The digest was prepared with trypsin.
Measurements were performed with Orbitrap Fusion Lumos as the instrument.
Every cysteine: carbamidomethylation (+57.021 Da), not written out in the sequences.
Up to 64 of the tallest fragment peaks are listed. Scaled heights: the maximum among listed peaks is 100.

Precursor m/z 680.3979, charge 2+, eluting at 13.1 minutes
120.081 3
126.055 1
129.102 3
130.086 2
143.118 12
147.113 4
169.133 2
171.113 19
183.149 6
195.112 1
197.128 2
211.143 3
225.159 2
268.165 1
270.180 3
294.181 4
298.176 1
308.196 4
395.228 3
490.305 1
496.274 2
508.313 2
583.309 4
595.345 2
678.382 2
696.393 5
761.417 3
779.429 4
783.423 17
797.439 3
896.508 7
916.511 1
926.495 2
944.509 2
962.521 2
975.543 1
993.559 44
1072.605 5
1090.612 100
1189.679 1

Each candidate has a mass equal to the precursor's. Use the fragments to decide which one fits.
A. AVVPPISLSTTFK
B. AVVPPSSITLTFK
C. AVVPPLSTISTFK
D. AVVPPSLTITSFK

A. Matched b and y ions: 14 for A, 11 for B, 12 for C and 10 for D.

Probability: 0.99
Fragment annotation: 120.08 is imm F, 129.10 is y1-18, 130.09 is y1-17, 143.12 is a2, 147.11 is y1, 169.13 is internal-VP-28, 171.11 is b2, 183.15 is internal-PI-28, 195.11 is internal-PP, 197.13 is internal-VP, 211.14 is internal-PI, 270.18 is b3, 294.18 is y2, 298.18 is internal-PIS, 308.20 is internal-PPI, 395.23 is y3, 496.27 is y4, 508.31 is internal-PPISL, 583.31 is y5, 595.35 is y11^2+, 678.38 is y6-18, 696.39 is y6, 783.42 is y7, 896.51 is y8, 975.54 is y9-18, 993.56 is y9, 1072.61 is y10-18, 1090.61 is y10, 1189.68 is y11